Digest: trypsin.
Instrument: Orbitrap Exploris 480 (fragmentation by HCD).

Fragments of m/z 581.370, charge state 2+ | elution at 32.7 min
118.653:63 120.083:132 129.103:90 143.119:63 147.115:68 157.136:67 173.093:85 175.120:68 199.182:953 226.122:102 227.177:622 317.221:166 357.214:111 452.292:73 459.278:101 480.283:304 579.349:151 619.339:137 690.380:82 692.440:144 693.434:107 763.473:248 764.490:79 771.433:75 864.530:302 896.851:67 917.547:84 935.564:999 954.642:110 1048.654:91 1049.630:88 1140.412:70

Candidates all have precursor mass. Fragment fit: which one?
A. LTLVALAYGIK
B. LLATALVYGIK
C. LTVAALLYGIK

The answer is B. Totals of matched b and y ions: 4 for A, 10 for B and 4 for C.

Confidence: high, 99%
Peak assignments: y_1-H2O (129.103), y_1 (147.115), int AT (173.093), a_2 (199.182), b_2 (227.177), y_3 (317.221), int LATA (357.214), b_5-H2O (452.292), y_9-H2O^2 (459.278), y_4 (480.283), y_5 (579.349), y_6 (692.440), y_7 (763.473), y_8 (864.530), y_9-H2O (917.547), y_9 (935.564), y_10 (1048.654)